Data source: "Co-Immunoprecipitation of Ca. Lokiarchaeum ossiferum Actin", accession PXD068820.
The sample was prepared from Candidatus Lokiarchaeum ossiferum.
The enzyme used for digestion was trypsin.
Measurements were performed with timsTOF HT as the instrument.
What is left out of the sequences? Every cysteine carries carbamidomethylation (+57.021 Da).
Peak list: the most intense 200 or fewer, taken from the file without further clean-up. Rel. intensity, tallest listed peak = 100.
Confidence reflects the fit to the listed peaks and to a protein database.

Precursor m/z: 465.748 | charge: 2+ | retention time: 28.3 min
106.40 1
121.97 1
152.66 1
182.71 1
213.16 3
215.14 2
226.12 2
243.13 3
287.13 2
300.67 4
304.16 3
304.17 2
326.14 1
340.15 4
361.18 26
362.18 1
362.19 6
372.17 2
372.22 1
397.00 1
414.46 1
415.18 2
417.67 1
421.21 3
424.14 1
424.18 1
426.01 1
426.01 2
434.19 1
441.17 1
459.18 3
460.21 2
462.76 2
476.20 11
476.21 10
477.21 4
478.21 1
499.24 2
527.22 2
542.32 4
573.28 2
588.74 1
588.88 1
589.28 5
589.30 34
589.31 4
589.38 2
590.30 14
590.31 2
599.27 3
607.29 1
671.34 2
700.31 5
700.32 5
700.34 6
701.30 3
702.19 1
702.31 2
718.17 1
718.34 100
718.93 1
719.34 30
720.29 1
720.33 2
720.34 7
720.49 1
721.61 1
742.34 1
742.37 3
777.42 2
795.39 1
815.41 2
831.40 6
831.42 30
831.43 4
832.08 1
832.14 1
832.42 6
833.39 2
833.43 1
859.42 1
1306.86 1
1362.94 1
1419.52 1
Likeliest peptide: VLEIDGER [99%]
PTMs: none
Elemental formula: C39H67N11O15
Calculated mass: 929.4818 Da
Explained intensity: 66%
Measured neutral mass: 929.481 Da
Fragment matches: 304.17 [y2], 361.18 [y3], 476.21 [y4], 589.30 [y5], 718.34 [y6], 831.42 [y7], 213.16 [b2], 287.13 [y2-NH3], 459.18 [y4-NH3], 700.32 [y6-H2O], 415.18 [int. EIDG], 362.19 [y3 isotope], 590.30 [y5 isotope], 719.34 [y6 isotope], 720.34 [y6 2nd isotope]